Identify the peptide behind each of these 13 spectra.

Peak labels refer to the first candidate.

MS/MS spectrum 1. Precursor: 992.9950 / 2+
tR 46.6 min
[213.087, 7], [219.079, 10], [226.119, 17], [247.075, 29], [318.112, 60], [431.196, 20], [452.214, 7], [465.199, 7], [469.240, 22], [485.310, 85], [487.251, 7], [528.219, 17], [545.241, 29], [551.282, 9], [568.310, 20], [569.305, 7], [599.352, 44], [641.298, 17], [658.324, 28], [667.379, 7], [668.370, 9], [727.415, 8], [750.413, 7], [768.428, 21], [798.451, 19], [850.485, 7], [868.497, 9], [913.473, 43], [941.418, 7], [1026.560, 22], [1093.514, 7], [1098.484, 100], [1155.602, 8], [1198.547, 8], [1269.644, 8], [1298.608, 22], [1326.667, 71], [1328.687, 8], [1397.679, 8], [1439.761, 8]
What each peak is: 485.310 = y4, 599.352 = y5 +N, 727.415 = y6 +Q, 798.451 = y7 +A, 913.473 = y8 +D, 1026.560 = y9 +I, 1155.602 = y10 +E, 1269.644 = y11 +N, 1326.667 = y12 +G, 1439.761 = y13 +I, 247.075 = b2 +DM, 318.112 = b3 +A, 431.196 = b4 +L, 545.241 = b5 +N, 658.324 = b6 +I, 569.305 = y10-H2O 2+, 528.219 = b5-NH3, 641.298 = b6-NH3, 219.079 = a2, 226.119 = int PQ
Hits:
1. DMALNIGNEIDAQNPQIK as its M+1 isotope (0.90)
Share of listed intensity explained: 65%; Measured neutral mass: 1983.975 Da (M+1 peak)

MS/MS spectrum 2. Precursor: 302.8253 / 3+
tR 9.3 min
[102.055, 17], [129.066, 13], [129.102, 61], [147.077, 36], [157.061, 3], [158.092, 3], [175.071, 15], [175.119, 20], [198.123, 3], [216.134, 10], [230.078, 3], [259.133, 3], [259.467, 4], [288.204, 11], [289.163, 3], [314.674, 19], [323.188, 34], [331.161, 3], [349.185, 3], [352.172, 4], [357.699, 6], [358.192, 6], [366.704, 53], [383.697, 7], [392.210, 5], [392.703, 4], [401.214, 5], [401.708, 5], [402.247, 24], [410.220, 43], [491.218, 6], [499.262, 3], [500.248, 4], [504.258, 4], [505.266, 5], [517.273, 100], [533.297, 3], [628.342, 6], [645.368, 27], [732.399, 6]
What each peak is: 175.119 = y1 +R, 288.204 = y2 +I, 402.247 = y3 +N, 517.273 = y4 +D, 645.368 = y5 +K, 323.188 = y5 2+, 732.399 = y6 +S, 366.704 = y6 2+, 410.220 = y7 2+ +S, 175.071 = b2 +SS, 158.092 = y1-NH3, 499.262 = y4-H2O, 500.248 = y4-NH3, 628.342 = y5-NH3, 314.674 = y5-NH3 2+, 357.699 = y6-H2O 2+, 358.192 = y6-NH3 2+, 401.214 = y7-H2O 2+, 401.708 = y7-NH3 2+, 157.061 = b2-H2O, 147.077 = a2, 198.123 = int SK-H2O, 216.134 = int SK, 230.078 = int DN, 331.161 = int SKD
Hits:
1. SSSKDNIR (0.99)
Error: -2.8 ppm; Share of listed intensity explained: 76%; Measured neutral mass: 905.454 Da

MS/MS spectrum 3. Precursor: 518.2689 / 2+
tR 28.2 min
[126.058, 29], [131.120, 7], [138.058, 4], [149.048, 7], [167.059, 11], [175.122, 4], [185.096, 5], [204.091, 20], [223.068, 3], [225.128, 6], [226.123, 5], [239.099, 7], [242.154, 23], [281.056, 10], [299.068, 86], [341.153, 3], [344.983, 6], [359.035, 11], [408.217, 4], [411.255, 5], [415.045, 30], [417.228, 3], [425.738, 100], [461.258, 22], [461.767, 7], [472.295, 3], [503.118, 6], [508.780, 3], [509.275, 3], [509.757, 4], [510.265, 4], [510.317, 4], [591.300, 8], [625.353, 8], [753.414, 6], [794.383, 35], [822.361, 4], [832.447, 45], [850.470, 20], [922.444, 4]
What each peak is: 175.122 = y1 +R, 411.255 = y3 +HV, 625.353 = y5 +DV, 753.414 = y6 +Q, 850.470 = y7 +P, 425.738 = y7 2+, 461.258 = y8 2+ +A, 417.228 = y7-NH3 2+, 509.275 = prec-H2O 2+, 341.153 = int PQD
Hits:
1. [Carbamyl]-AAPQDVHVR (0.99)
Error: -2.4 ppm; Share of listed intensity explained: 30%; Measured neutral mass: 1034.523 Da

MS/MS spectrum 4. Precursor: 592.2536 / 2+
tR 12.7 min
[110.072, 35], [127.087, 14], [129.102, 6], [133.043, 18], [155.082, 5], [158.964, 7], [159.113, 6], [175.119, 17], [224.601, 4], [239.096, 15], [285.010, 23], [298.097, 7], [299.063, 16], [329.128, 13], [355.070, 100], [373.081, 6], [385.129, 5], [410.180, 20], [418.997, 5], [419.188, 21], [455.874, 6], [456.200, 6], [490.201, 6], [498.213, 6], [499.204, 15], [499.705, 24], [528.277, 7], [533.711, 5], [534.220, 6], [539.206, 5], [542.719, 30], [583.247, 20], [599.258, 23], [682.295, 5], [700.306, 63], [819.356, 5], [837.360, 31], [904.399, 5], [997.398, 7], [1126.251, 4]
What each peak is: 175.119 = y1 +R, 498.213 = y3 +C[Carbamidomethyl]Y, 599.258 = y4 +T, 700.306 = y5 +T, 837.360 = y6 +H, 419.188 = y6 2+, 997.398 = y7 +C[Carbamidomethyl], 499.204 = y7 2+, 542.719 = y8 2+ +S, 682.295 = y5-H2O, 819.356 = y6-H2O, 410.180 = y6-H2O 2+, 490.201 = y7-H2O 2+, 533.711 = y8-H2O 2+, 329.128 = b3-H2O, 159.113 = a2, 583.247 = prec-H2O 2+, 298.097 = int C[Carbamidomethyl]H, 385.129 = int SC[Carbamidomethyl]H, 110.072 = immonium H, 133.043 = immonium C(cam)
Hits:
1. VSC[Carbamidomethyl]HTTC[Carbamidomethyl]YR (0.99)
Error: +1.4 ppm; Share of listed intensity explained: 57%; Measured neutral mass: 1182.493 Da

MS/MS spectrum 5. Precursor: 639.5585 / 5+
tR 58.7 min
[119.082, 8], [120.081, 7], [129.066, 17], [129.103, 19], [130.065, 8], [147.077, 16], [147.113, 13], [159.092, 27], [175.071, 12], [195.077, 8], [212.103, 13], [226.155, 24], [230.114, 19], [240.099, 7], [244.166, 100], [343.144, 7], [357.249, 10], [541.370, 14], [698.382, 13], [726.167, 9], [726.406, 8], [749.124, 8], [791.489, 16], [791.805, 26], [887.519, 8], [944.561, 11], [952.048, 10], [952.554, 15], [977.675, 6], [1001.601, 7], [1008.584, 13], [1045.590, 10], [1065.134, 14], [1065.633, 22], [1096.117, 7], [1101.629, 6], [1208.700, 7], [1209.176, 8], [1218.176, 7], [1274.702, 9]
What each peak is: 147.113 = y1 +K, 244.166 = y2 +P, 357.249 = y3 +I, 541.370 = y5 +AI, 977.675 = y9, 175.071 = b2 +SS, 129.103 = y1-H2O, 226.155 = y2-H2O, 147.077 = a2, 120.081 = immonium F, 159.092 = immonium W
Hits:
1. SSTQMTWGALFRHEILSRDPLLLAIIPK (0.90)
Error: +2.5 ppm; Share of listed intensity explained: 44%; Measured neutral mass: 3192.756 Da

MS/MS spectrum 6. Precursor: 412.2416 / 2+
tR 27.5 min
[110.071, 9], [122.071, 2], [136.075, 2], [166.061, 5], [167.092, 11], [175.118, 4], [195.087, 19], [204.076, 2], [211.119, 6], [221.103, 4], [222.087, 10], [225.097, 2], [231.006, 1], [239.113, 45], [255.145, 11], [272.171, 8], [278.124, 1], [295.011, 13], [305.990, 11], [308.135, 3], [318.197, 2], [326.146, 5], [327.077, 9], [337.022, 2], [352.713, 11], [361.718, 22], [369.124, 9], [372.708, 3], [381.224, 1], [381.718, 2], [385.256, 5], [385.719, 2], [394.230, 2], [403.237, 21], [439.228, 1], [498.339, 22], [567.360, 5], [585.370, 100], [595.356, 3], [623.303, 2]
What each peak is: 175.118 = y1 +R, 272.171 = y2 +P, 385.256 = y3 +I, 498.339 = y4 +I, 585.370 = y5 +S, 361.718 = y6 2+ +H, 239.113 = b2 +TH, 326.146 = b3 +S, 439.228 = b4 +I, 255.145 = y2-NH3, 567.360 = y5-H2O, 352.713 = y6-H2O 2+, 221.103 = b2-H2O, 308.135 = b3-H2O, 211.119 = a2, 403.237 = prec-H2O 2+, 225.097 = int HS, 110.071 = immonium H
Hits:
1. THSIIPR (0.99)
Error: -3.1 ppm; Share of listed intensity explained: 71%; Measured neutral mass: 822.469 Da

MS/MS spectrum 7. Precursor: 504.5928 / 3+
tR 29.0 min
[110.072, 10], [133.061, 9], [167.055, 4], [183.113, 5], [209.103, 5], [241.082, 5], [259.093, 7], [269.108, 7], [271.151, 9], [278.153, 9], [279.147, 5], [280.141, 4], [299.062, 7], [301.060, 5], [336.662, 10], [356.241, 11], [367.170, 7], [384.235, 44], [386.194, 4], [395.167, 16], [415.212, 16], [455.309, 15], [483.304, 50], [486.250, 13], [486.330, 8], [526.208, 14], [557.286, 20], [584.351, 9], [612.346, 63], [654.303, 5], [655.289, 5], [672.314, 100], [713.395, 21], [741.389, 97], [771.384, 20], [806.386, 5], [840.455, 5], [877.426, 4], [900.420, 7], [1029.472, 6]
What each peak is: 278.153 = y2 +MK, 415.212 = y3 +H, 486.250 = y4 +A, 557.286 = y5 +A, 279.147 = y5 2+, 672.314 = y6 +N[Deamidated], 336.662 = y6 2+, 771.384 = y7 +V, 386.194 = y7 2+, 900.420 = y8 +E, 1029.472 = y9 +E, 271.151 = b2 +RN, 384.235 = b3 +L, 483.304 = b4 +V, 612.346 = b5 +E, 741.389 = b6 +E, 840.455 = b7 +V, 655.289 = y6-NH3, 356.241 = a3, 455.309 = a4, 584.351 = a5, 713.395 = a6, 209.103 = int AH, 241.082 = int EE-H2O, 259.093 = int EE, 269.108 = int HM, 280.141 = int AAH, 395.167 = int N[Deamidated]AAH, 110.072 = immonium H
Hits:
1. RNLVEEVN[Deamidated]AAHMK (0.99)
Error: +0.2 ppm; Share of listed intensity explained: 89%; Measured neutral mass: 1510.757 Da

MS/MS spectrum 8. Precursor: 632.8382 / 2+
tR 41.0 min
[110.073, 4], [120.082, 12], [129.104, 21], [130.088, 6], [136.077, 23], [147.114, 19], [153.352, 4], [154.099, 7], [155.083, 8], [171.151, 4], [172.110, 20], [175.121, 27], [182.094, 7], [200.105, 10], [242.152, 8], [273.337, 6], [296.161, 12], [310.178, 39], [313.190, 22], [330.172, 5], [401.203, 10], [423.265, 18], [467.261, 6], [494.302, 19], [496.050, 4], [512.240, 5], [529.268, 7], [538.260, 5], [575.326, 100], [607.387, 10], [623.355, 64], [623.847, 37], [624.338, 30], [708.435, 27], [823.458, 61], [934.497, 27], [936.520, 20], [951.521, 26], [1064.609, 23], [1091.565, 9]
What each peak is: 147.114 = y1 +K, 310.178 = y2 +Y, 423.265 = y3 +L, 494.302 = y4 +A, 607.387 = y5 +L, 708.435 = y6 +T, 823.458 = y7 +D, 951.521 = y8 +Q, 1064.609 = y9 +L, 200.105 = b2 +QA, 313.190 = b3 +L, 129.104 = y1-H2O, 130.088 = y1-NH3, 934.497 = y8-NH3, 467.261 = y8-H2O 2+, 182.094 = b2-H2O, 296.161 = b3-NH3, 936.520 = b9-H2O, 172.110 = a2, 623.355 = prec-H2O 2+, 623.847 = prec-NH3 2+, 242.152 = int LQ, 330.172 = int DTL, 401.203 = int DTLA, 136.077 = immonium Y
Hits:
1. QALQDTLALYK as its M+1 isotope (0.90)
Share of listed intensity explained: 70%; Measured neutral mass: 1263.662 Da (M+1 peak)

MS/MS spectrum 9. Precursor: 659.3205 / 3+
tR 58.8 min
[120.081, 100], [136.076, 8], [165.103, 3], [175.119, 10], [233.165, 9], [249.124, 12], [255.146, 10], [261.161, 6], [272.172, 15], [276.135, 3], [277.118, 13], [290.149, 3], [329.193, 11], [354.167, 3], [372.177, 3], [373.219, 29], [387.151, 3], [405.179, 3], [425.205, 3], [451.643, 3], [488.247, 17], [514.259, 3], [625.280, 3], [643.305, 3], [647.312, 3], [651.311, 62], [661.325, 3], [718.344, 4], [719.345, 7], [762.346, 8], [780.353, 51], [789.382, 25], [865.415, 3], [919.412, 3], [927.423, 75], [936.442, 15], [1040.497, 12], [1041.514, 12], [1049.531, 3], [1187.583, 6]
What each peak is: 175.119 = y1 +R, 272.172 = y2 +P, 373.219 = y3 +T, 488.247 = y4 +D, 651.311 = y5 +Y, 780.353 = y6 +E, 927.423 = y7 +F, 1040.497 = y8 +L, 1187.583 = y9 +F, 276.135 = b2 +FQ, 405.179 = b3 +E, 647.312 = b5 +EL, 718.344 = b6 +A, 789.382 = b7 +A, 936.442 = b8 +F, 1049.531 = b9 +L, 255.146 = y2-NH3, 762.346 = y6-H2O, 919.412 = b8-NH3, 233.165 = int FL-CO, 249.124 = int FE-CO, 261.161 = int FL, 277.118 = int FE, 290.149 = int AAF, 354.167 = int EEL-H2O, 372.177 = int EEL, 387.151 = int QEE, 120.081 = immonium F, 136.076 = immonium Y
Hits:
1. FQEELAAFLFEYDTPR (0.99)
Error: +1.7 ppm; Share of listed intensity explained: 91%; Measured neutral mass: 1974.940 Da

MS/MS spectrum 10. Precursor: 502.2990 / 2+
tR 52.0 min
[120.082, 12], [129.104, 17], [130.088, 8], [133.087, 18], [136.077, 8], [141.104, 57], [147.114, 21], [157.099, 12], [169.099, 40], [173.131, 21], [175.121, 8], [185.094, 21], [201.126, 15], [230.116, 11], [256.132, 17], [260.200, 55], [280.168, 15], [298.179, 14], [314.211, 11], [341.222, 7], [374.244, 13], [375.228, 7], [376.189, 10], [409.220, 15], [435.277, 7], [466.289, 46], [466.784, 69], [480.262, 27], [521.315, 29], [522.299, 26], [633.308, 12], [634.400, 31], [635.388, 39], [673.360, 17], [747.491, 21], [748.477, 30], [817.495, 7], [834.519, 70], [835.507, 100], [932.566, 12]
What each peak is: 147.114 = y1 +K, 260.200 = y2 +L, 375.228 = y3 +N[Deamidated], 522.299 = y4 +F, 635.388 = y5 +L, 748.477 = y6 +L, 835.507 = y7 +S, 466.784 = y8 2+ +P, 169.099 = b2 +AP, 256.132 = b3 +S, 129.104 = y1-H2O, 130.088 = y1-NH3, 817.495 = y7-H2O, 141.104 = a2, 157.099 = int PS-CO, 173.131 = int SL-CO, 185.094 = int PS, 201.126 = int SL, 280.168 = int PSL-H2O, 298.179 = int PSL, 314.211 = int SLL, 376.189 = int LFN[Deamidated], 673.360 = int PSLLFN[Deamidated], 120.082 = immonium F
Hits:
1. APSLLFN[Deamidated]LK (0.99)
Error: +8.4 ppm; Share of listed intensity explained: 66%; Measured neutral mass: 1002.583 Da

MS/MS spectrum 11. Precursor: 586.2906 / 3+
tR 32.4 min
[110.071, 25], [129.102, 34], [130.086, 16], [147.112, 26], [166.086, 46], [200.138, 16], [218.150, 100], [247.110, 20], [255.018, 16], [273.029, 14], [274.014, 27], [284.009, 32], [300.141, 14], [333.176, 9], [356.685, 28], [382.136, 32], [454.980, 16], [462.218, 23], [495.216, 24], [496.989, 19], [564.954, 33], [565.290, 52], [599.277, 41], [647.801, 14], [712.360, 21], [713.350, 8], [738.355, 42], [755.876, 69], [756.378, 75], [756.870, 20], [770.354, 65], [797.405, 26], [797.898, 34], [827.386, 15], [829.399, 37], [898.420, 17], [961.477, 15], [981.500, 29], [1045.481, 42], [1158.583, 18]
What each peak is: 147.112 = y1 +K, 218.150 = y2 +A, 333.176 = y3 +D, 462.218 = y4 +E, 599.277 = y5 +H, 300.141 = y5 2+, 712.360 = y6 +I, 356.685 = y6 2+, 827.386 = y7 +D, 898.420 = y8 +A, 755.876 = y13 2+, 829.399 = y14 2+ +M[Oxidation], 247.110 = b2 +VM[Oxidation], 1158.583 = b10, 770.354 = b13 2+ +HED, 129.102 = y1-H2O, 130.086 = y1-NH3, 200.138 = y2-H2O, 981.500 = b9-CH4SO, 564.954 = prec-CH4SO 3+, 382.136 = int HED, 495.216 = int DIHE, 110.071 = immonium H, 565.290 = prec-CH4SO 3+ 13C, 756.378 = y13 2+ 13C
Hits:
1. VM[Oxidation]VDRELADIHEDAK (0.99)
Error: +2.2 ppm; Share of listed intensity explained: 69%; Measured neutral mass: 1755.850 Da

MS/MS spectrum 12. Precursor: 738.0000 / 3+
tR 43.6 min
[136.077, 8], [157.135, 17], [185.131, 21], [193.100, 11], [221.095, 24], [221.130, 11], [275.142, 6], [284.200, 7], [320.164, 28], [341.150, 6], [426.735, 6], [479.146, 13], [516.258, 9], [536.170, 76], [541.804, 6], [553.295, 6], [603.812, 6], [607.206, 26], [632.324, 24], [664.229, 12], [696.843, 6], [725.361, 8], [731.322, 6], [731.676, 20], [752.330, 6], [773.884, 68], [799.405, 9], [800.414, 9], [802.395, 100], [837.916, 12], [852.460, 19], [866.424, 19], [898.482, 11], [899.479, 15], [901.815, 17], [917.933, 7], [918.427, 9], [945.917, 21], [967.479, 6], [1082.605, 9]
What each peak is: 852.460 = y7, 426.735 = y7 2+, 603.812 = y11 2+, 632.324 = y12 2+ +G, 696.843 = y13 2+ +E, 725.361 = y14 2+ +G, 773.884 = y15 2+ +P, 802.395 = y16 2+ +G, 837.916 = y17 2+ +A, 866.424 = y18 2+ +G, 221.095 = b2 +GY, 320.164 = b3 +V, 193.100 = a2, 731.676 = prec-H2O 3+, 341.150 = int GPGE, 136.077 = immonium Y
Hits:
1. GYVC[Carbamidomethyl]GAGPGEGPAADPLHQAMR as its M+1 isotope (0.85)
Share of listed intensity explained: 52%; Measured neutral mass: 2210.978 Da (M+1 peak)

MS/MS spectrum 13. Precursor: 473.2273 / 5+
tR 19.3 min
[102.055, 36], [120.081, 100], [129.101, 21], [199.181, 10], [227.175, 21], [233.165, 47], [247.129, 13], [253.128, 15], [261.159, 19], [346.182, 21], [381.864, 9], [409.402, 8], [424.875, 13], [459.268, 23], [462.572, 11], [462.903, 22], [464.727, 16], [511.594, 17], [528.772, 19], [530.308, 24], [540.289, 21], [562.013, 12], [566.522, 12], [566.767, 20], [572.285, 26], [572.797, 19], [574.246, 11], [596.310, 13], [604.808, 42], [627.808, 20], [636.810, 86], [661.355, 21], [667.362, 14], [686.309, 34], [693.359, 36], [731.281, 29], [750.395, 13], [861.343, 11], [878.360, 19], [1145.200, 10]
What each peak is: 346.182 = y3 +NGR, 459.268 = y4 +I, 530.308 = y5 +A, 667.362 = y6 +H, 528.772 = y9 2+ +NKM[Oxidation], 572.285 = y10 2+ +S, 381.864 = y10 3+, 636.810 = y11 2+ +E, 424.875 = y11 3+, 693.359 = y12 2+ +I, 462.572 = y12 3+, 511.594 = y13 3+ +F, 540.289 = y10-CH4SO 2+, 604.808 = y11-CH4SO 2+, 627.808 = y11-H2O 2+, 661.355 = y12-CH4SO 2+, 233.165 = int FI-CO, 261.159 = int FI, 102.055 = immonium E, 120.081 = immonium F
Hits:
1. VNKDDEEFIESNKM[Oxidation]HAINGR (0.90)
Error: -0.8 ppm; Share of listed intensity explained: 65%; Measured neutral mass: 2361.100 Da

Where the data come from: Species sampled: Homo sapiens. For digestion, trypsin was used. MS2 fragmentation method: HCD.